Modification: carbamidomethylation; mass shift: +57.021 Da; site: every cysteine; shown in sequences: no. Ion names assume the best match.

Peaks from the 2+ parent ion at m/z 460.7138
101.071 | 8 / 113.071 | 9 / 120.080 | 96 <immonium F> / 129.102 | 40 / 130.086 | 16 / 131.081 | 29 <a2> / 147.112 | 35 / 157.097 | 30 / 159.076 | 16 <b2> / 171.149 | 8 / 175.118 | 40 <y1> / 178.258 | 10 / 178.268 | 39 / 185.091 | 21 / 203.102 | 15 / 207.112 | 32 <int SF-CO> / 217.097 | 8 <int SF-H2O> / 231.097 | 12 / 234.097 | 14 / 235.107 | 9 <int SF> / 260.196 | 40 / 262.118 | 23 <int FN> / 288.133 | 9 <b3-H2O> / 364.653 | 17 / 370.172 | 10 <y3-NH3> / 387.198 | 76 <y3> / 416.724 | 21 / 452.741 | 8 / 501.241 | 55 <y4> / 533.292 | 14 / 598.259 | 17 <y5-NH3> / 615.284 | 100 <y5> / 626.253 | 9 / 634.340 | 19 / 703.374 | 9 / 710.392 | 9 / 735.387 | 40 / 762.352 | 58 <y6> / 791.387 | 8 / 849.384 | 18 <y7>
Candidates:
1. ASFNNPDR - 99%
Modified residues: none
Elemental formula: C38H57N13O14
Explained intensity: 57%
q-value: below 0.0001
Order not fixed by the main ion series: P6-D7

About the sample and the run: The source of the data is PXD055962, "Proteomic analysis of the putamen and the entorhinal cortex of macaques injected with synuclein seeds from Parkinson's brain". Experimental condition: organism: Papio (baboon). enzyme=trypsin. MS/MS on Orbitrap Fusion Lumos, fragmentation by HCD.